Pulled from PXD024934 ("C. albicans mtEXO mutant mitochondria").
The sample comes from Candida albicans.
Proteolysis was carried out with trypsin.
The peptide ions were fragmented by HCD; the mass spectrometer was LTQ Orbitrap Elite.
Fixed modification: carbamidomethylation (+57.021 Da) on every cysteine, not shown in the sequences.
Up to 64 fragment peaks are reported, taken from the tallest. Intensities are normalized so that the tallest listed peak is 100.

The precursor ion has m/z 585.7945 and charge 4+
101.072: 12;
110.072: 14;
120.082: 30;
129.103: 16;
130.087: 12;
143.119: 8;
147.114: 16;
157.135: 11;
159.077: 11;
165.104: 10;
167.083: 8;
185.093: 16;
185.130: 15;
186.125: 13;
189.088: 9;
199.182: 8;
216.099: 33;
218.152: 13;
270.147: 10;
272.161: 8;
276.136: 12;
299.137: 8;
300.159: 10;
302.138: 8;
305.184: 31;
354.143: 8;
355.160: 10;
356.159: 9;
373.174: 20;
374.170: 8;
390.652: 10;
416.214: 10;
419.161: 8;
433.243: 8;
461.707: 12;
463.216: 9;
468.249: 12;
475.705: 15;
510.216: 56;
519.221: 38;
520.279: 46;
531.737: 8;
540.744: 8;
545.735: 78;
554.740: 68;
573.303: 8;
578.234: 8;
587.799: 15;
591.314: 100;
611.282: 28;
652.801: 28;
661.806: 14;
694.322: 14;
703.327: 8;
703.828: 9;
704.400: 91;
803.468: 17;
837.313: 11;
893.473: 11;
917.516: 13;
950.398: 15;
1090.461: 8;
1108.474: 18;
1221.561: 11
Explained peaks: 147.114 is y1 +K | 218.152 is y2 +A | 305.184 is y3 +S | 433.243 is y4 +Q | 520.279 is y5 +S | 591.314 is y6 +A | 704.400 is y7 +L | 803.468 is y8 +V | 917.516 is y9 +N | 354.143 is b3 +SEH | 578.234 is b5 +SH | 390.652 is b7²⁺ +SN(+0.98) | 837.313 is b8 +G | 419.161 is b8²⁺ | 950.398 is b9 +I | 475.705 is b9²⁺ | 519.221 is b10²⁺ +S | 1108.474 is b11 +A | 554.740 is b11²⁺ | 1221.561 is b12 +L | 611.282 is b12²⁺ | 661.806 is b13²⁺ +T | 129.103 is y1-H2O | 130.087 is y1-NH3 | 416.214 is y4-NH3 | 573.303 is y6-H2O | 510.216 is b10-H2O²⁺ | 1090.461 is b11-H2O | 545.735 is b11-H2O²⁺ | 652.801 is b13-H2O²⁺ | 703.327 is b14-H2O²⁺ | 189.088 is a2 | 157.135 is int(AL-CO) | 159.077 is int(SA) | 185.130 is int(AL) | 216.099 is int(TN) | 272.161 is int(ISA) | 373.174 is int(SN(+0.98)GI) | 374.170 is int(ASQS) | 101.072 is immonium Q | 110.072 is immonium H | 703.828 is b14-H2O²⁺ iso1
First choice: SEHSHSN(+0.98)GISALTTNVLASQSAK
Confidence: 95%
Alternatives: none
Modified residues: deamidation on N7; Chemical formula: C96H158N30O38; Mass error: +5.8 ppm; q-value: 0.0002; Protein match: Cytochrome b-c1 complex reductase subunit, mitochondrial (COR1, A0A1D8PP59); Location: 55-77; Order taken from the database: S1-H3, S4-H5, S6-N7